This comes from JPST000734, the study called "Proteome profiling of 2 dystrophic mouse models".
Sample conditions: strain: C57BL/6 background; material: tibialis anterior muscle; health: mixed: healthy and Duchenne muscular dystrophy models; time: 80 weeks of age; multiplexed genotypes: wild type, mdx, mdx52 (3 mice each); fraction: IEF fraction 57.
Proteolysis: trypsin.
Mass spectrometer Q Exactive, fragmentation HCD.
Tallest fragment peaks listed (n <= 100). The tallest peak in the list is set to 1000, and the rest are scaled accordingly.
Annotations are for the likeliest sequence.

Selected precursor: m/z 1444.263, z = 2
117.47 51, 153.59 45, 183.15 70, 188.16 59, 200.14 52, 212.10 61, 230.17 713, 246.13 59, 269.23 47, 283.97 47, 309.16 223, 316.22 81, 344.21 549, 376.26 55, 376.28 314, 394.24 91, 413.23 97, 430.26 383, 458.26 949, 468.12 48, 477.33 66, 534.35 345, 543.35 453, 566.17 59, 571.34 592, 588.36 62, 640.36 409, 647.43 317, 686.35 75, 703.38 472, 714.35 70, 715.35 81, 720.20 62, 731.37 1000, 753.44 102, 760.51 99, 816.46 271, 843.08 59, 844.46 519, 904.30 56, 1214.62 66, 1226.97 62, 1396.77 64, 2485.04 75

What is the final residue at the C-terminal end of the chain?
That is lysine (K).

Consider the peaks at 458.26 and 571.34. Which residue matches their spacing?
The spacing of 113.08 matches leucine or isoleucine (L/I), whose residue mass is 113.08.

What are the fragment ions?
376.28: y1, 477.33: y2, 534.35: y3, 647.43: y4, 760.51: y5, 344.21: b1, 458.26: b2, 571.34: b3, 731.37: b4, 844.46: b5, 1214.62: b8, 714.35: b4-NH3, 316.22: a1, 430.26: a2, 543.35: a3, 703.38: a4, 816.46: a5, 212.10: int PN, 309.16: int PPN, 230.17: whole tag

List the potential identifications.
(+229.16)-NNLC(+57.02)LPIC(+57.02)PPNIESM(+15.99)EILGTK(+229.16)
Posterior probability: 0.99

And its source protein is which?
Lymphocyte antigen 6A-2/6E-1 (Ly6a, P05533), residues 71 to 91.

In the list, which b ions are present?
b1, b2, b3, b4, b5 and b8.

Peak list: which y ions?
y1, y2, y3, y4 and y5.

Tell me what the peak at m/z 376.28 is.
For m/z 376.28, the assignment is y1: the last residue (K), charge 1+.